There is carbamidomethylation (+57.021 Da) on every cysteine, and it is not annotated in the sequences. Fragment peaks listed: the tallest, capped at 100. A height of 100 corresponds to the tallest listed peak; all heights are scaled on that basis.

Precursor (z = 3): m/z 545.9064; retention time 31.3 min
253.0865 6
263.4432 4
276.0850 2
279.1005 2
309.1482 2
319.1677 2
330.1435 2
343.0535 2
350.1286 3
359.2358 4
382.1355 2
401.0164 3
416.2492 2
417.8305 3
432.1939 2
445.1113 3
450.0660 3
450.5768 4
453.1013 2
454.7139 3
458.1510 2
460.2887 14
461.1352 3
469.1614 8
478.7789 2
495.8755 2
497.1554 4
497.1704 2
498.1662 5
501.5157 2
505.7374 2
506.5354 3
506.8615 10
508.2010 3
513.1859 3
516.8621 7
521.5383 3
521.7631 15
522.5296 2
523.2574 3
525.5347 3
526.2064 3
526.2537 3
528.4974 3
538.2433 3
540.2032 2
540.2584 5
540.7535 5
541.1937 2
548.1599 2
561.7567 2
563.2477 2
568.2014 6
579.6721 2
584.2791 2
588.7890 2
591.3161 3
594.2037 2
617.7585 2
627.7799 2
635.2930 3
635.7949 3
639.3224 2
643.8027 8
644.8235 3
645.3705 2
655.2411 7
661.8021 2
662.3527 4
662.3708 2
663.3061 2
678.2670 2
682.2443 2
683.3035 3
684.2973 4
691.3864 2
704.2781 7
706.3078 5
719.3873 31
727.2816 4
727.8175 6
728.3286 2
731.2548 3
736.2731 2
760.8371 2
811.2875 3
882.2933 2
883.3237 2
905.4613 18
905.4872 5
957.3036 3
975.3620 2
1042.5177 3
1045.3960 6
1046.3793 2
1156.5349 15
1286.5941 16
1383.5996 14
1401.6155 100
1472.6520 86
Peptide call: YADEDHWGAMTALR
Chance of being right: 0.99
Precursor mass error: -10.6 ppm | Backbone bonds with an ion: 10 of 13 | Organism: Caulobacter vibrioides | Observed mass: 1634.697 Da | Residues whose order the peaks leave open: E4-D5, A12-R14
Fragment annotation: 350.1286: b3, 359.2358: y3, 382.1355: internal EDH, 460.2887: y4, 521.7631: y9 2+, 594.2037: b5, 635.2930: y11-NH3 2+, 635.7949: y11-NH3 2+ iso1, 643.8027: y11 2+, 662.3708: y6, 719.3873: y7, 727.8175: y13-H2O 2+, 728.3286: y13-NH3 2+, 731.2548: b6, 905.4613: y8, 1042.5177: y9, 1045.3960: b9, 1286.5941: y11, 1383.5996: y12-H2O, 1401.6155: y12, 1472.6520: y13

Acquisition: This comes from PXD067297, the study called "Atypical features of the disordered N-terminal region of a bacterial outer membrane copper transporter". Derived from Caulobacter vibrioides NA1000. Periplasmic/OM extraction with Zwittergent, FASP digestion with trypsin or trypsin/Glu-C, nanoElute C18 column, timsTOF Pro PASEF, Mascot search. The sample: strain: NA1000; medium: PYE. Protease used: trypsin. For these measurements the instrument was timsTOF Pro.